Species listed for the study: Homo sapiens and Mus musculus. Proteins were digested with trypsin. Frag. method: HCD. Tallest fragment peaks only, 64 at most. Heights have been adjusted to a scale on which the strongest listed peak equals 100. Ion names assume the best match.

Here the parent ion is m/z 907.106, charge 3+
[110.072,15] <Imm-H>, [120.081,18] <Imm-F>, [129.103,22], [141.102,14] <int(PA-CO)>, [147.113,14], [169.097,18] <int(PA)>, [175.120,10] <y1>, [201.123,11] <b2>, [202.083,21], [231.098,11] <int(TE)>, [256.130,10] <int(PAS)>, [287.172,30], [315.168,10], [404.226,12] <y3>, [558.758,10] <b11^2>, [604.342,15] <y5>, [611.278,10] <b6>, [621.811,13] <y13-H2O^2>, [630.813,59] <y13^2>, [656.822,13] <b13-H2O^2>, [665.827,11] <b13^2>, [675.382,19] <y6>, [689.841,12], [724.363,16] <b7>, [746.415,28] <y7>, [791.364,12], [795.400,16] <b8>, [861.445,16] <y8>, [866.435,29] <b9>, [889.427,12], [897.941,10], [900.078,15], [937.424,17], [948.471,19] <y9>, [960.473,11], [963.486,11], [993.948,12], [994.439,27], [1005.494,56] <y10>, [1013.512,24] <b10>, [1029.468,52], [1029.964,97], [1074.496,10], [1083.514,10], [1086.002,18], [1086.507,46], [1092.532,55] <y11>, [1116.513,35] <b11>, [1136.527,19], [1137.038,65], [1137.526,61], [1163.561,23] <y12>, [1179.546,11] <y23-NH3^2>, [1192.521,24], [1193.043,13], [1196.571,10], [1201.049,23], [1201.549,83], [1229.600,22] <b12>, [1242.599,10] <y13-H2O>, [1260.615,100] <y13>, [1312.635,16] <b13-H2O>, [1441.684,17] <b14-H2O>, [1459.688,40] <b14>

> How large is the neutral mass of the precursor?
The calculation (m/z − 1.00728) × 3 returns 2718.296 Da.

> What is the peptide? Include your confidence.
- LSSGEHIAAFCLTEPASGSDAASIQTR: 99%

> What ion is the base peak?
Peak at m/z 1260.615, assigned y13: the last 13 residues (PASGSDAASIQTR), charge 1+.

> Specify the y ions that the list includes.
y1, y3, y5, y6, y7, y8, y9, y10, y11, y12 and y13.